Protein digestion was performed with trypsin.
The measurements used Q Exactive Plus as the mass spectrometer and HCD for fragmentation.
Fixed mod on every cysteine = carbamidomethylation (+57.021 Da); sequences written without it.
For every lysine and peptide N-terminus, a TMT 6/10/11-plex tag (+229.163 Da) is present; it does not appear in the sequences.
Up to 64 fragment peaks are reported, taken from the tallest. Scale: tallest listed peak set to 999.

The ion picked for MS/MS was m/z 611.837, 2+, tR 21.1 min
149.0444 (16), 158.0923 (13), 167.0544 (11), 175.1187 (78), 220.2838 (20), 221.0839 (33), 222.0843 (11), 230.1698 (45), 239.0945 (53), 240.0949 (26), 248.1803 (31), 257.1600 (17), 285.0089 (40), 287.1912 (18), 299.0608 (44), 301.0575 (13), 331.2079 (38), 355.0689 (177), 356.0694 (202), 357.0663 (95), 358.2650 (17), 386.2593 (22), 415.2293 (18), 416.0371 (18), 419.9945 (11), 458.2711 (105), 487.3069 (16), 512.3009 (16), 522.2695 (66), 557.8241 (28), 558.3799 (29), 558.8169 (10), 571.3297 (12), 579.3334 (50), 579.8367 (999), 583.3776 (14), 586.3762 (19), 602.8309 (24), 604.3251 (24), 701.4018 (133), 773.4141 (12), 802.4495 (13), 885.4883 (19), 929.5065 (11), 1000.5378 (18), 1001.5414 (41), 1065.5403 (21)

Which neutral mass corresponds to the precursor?
Neutral mass: 1221.659 Da; formula: (m/z − 1.00728) × 2.

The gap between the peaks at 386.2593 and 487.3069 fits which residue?
Delta = 101.0476; match: threonine (T) (residue mass 101.0477).

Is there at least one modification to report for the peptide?
Yes. What should be reported: oxidation on M7.

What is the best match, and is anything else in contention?
1. GVTVDTM[+15.9949]VR	almost certain

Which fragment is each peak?
m/z 158.0923: y1-NH3
m/z 175.1187: y1
m/z 230.1698: tag ion
m/z 257.1600: y2-NH3
m/z 287.1912: b1
m/z 358.2650: a2
m/z 386.2593: b2
m/z 458.2711: y4-CH4SO
m/z 487.3069: b3
m/z 522.2695: y4
m/z 558.3799: a4
m/z 579.8367: parent-CH4SO(2+)
m/z 586.3762: b4
m/z 602.8309: parent-H2O(2+)
m/z 701.4018: b5
m/z 773.4141: y7-CH4SO
m/z 802.4495: b6
m/z 885.4883: b7-CH4SO

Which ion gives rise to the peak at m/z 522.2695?
Peak m/z 522.2695 -> y4: the last 4 residues (TMVR), charge 1+.

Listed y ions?
y1 and y4.